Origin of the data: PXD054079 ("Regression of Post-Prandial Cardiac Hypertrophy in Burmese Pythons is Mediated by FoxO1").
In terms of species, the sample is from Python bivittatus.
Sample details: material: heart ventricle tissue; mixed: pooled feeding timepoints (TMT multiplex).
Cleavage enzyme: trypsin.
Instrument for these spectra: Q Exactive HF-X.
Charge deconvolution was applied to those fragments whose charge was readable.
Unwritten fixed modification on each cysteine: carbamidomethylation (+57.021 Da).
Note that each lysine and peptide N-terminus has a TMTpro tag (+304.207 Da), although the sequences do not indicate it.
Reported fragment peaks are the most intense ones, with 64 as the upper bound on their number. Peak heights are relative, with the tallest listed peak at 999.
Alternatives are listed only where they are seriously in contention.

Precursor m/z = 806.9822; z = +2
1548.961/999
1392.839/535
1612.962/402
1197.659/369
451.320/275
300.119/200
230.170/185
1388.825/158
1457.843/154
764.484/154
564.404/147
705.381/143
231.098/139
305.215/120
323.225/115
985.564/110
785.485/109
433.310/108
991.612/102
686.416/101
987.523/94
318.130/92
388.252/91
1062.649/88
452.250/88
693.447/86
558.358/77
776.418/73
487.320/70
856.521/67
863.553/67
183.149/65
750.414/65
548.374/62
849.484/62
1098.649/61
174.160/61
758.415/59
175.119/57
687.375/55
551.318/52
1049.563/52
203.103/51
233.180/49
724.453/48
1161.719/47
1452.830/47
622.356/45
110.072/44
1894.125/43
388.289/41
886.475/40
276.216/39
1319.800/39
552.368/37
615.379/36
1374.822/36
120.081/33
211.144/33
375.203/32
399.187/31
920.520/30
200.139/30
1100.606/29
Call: M[Oxidation]VAGAVAELK
Probability: 99%
Formula: C59[13C]14H127N13[15N]4O20S
Theoretical neutral mass: 1611.9515 Da
Precursor mass error: -1.0 ppm
Bonds covered: 8 of 9
Source protein: Malate dehydrogenase (MDH2, A0A9F2WB68)
Residues: 315-324
Taxon: Python bivittatus
Peaks accounted for:
305.215  cleaved tag
433.310  y1-H2O
451.320  y1
452.250  b1
487.320  b2-CH4SO
551.318  b2
558.358  b3-CH4SO
564.404  y2
615.379  b4-CH4SO
622.356  b3
686.416  b5-CH4SO
693.447  y3
750.414  b5
764.484  y4
785.485  b6-CH4SO
849.484  b6
856.521  b7-CH4SO
863.553  y5
920.520  b7
985.564  b8-CH4SO
991.612  y7
1049.563  b8
1062.649  y8
1098.649  b9-CH4SO
1161.719  y9
1612.962  p